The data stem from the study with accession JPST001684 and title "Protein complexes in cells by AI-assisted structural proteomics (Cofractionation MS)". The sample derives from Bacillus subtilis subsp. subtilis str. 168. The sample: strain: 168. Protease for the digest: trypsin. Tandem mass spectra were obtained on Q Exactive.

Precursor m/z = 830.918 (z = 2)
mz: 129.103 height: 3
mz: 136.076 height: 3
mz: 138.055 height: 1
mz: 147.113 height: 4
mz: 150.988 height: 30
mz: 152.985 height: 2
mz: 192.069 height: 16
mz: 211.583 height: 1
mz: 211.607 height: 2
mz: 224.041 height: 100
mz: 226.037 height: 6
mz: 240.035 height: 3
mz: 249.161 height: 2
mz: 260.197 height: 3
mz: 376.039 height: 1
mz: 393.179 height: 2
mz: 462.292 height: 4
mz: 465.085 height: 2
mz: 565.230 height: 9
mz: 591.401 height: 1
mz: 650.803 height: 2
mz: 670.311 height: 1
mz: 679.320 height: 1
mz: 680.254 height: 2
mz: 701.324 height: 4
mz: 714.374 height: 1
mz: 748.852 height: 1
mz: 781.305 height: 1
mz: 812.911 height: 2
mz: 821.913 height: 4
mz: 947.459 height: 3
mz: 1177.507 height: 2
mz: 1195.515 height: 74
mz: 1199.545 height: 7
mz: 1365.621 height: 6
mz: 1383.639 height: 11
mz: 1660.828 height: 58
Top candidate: YLNGERVDHDTTIK, 90%
Backbone bonds with an ion: 5 of 13
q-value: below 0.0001
Source protein: Serine-protein kinase RsbW (rsbW, P17904)
Taxon: Bacillus subtilis
Precursor neutral mass: 1659.821 Da
Residues whose order the peaks leave open: Y1-D8, H9-D10
Annotation: 129.103 y1-H2O; 136.076 imm Y; 147.113 y1; 249.161 a2; 260.197 y2; 462.292 y4; 650.803 b11^2; 701.324 b12^2; 714.374 y6; 821.913 precursor-H2O^2; 947.459 b8; 1199.545 b10; 1383.639 b12-H2O; 1660.828 precursor